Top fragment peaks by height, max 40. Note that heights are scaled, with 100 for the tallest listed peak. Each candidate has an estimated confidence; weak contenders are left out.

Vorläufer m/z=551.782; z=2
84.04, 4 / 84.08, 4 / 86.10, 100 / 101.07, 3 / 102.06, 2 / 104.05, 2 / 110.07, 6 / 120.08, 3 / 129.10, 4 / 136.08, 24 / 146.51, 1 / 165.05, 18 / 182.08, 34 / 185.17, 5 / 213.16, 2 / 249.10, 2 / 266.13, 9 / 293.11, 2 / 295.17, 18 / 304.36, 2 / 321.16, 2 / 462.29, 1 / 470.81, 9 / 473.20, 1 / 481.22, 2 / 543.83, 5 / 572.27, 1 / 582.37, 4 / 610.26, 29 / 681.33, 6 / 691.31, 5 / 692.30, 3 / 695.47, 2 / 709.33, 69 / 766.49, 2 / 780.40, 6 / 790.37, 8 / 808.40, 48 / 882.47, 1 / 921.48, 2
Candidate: HQNTEVVLY
Confidence: 99%
Modified residues: none
Molecular formula: C49H75N13O16
Share of listed intensity explained: 84%
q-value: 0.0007
Protein: RNA polymerase-associated protein CTR9 homolog (CTR9, Q6PD62)
Organism: Homo sapiens
Precursor neutral mass: 1101.549 Da
Residues the ladder does not order: H1-Q2, N3-T4
Fragment assignments:
ion	m/z
imm(E-H2O)	84.04
imm(L/I)	86.10
imm(Q)	101.07
imm(E)	102.06
imm(H)	110.07
imm(Y)	136.08
y1	182.08
internal VL-CO	185.17
internal VL	213.16
b2-NH3	249.10
b2	266.13
y2	295.17
internal QNTE	473.20
b4	481.22
b5	610.26
a6	681.33
b6-H2O	691.31
b6-NH3	692.30
b6	709.33
a7	780.40
b7	808.40
b8	921.48

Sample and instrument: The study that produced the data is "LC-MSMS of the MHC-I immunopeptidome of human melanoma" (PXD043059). In terms of species, the sample is from Homo sapiens. Recorded for this sample: extract: MHC class I immunoprecipitated peptides. The samples were not digested with a protease. These spectra were measured on orbitrap.